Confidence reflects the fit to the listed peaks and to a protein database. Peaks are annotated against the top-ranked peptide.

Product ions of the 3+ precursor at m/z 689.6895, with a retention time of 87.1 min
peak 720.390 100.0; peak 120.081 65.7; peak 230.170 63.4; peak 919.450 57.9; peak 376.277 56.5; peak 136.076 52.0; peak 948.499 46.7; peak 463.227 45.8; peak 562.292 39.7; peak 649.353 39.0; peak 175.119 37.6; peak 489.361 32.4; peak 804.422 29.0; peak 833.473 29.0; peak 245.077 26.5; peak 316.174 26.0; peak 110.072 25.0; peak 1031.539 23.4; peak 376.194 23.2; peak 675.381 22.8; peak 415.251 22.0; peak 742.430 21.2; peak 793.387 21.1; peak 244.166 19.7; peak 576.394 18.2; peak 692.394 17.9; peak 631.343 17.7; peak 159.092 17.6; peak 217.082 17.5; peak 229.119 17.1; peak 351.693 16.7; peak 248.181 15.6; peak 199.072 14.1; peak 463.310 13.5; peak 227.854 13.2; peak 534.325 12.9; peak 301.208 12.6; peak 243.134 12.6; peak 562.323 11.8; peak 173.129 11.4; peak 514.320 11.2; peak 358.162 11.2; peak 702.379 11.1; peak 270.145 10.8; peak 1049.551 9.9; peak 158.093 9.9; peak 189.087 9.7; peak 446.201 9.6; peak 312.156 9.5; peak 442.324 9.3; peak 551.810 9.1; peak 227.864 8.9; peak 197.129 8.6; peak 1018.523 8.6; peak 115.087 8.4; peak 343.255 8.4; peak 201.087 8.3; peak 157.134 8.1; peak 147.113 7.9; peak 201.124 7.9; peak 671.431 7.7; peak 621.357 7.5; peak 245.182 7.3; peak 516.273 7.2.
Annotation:
175.12 → y1
376.19 → y4
463.23 → y5
562.29 → y6
675.38 → y7
804.42 → y8
919.45 → y9
1018.52 → y10
301.21 → b1
415.25 → b2
562.32 → b3
649.35 → b4
720.39 → b5
833.47 → b6
948.50 → b7
1049.55 → b8
158.09 → y1-NH3
446.20 → y5-NH3
631.34 → b4-H2O
702.38 → b5-H2O
1031.54 → b8-H2O
534.33 → a3
621.36 → a4
692.39 → a5
173.13 → int TV-CO
189.09 → int DT-CO
199.07 → int DT-H2O
201.12 → int TV
217.08 → int DT
229.12 → int LD
243.13 → int EL
245.08 → int DE
358.16 → int DEL
120.08 → immonium F
230.17 → cleaved tag
Proposed peptide: (tmt)-ANFSALDTVDELVSGGSR - almost certain, 99%
Formula: C85[13C]4H144N23[15N]O32
Error: -0.8 ppm
Share of listed intensity explained: 65%
Backbone bonds with an ion: 15 of 17
Stretches of unproven order: G15-S17

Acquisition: The specimen is from Drosophila melanogaster. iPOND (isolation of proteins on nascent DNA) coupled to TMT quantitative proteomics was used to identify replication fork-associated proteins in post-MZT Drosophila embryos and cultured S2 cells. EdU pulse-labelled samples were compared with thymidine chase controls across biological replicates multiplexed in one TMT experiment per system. Sample conditions: extract: iPOND streptavidin pull-down of EdU-labelled nascent chromatin; multiplexed conditions: EdU pulse and thymidine chase replicates. Digestion: trypsin. Ion dissociation was performed by HCD.